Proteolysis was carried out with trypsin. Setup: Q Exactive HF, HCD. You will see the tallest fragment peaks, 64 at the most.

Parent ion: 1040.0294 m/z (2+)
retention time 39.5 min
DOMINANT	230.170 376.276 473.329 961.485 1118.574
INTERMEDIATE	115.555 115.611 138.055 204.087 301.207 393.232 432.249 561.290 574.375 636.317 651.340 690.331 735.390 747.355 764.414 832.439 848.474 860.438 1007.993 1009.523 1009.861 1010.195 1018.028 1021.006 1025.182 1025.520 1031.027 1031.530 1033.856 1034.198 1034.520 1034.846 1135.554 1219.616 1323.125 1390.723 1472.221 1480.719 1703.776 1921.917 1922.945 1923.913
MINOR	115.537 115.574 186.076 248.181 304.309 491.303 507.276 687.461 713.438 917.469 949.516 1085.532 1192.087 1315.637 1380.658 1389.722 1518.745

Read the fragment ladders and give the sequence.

At charge 2+, a precursor m/z of 1040.0294 gives a neutral mass of 2078.044 Da.

The y series goes from the C-terminus, and its starting value is water plus a proton (19.018):
y1 376.276: +357.258 = K(+229.16)
y2 491.303: +115.027 = D
y3 651.340: +160.037 = C(+57.02)
y4 764.414: +113.074 = L/I
y(n) 1118.574: +354.160 = a gap that this step does not resolve
y(n) 1219.616: +101.042 = T
y(n) 1389.722: +170.106 = a gap that may be A + V, or G + L/I (this step gives no order)
What is left from the last y ion to MH+: 689.33 = a gap that this step does not resolve

b series (read from the N-terminus; start 1.007, a proton):
b1 301.207: +300.200 = A with the terminal +229.16
b2 432.249: +131.042 = M
b3 561.290: +129.041 = E
b4 690.331: +129.041 = E
b5 747.355: +57.024 = G
b6 860.438: +113.083 = L/I
b7 961.485: +101.047 = T
b(n) 1315.637: +354.152 = a gap that this step does not resolve
b(n) 1703.776: +388.139 = a gap that this step does not resolve
From the last b ion to the whole peptide (MH+ - H2O): 357.26 = K(+229.16)

These singly charged ions give only part of the sequence: [TMT6plex]-AMEEGLT<354.152>LC[Carbamidomethyl]DK[TMT6plex]. Read L as L or I.

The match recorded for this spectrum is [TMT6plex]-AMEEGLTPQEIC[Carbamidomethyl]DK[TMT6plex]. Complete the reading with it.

PQE accounts for the 354.152 gap (calc. 354.154).
The peptide's calculated mass is 2078.043 Da.

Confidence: secure, 99%
Marked peaks: 376.276 y1 | 491.303 y2 | 651.340 y3 | 764.414 y4 | 1118.574 y7 | 1219.616 y8 | 1389.722 y10 | 301.207 b1 | 432.249 b2 | 561.290 b3 | 690.331 b4 | 747.355 b5 | 860.438 b6 | 961.485 b7 | 1315.637 b10 | 1703.776 b13 | 832.439 a6 | 1031.027 prec-H2O^2+ | 230.170 cleaved tag | 1031.530 prec-H2O^2+ iso1 | 1390.723 y10 iso1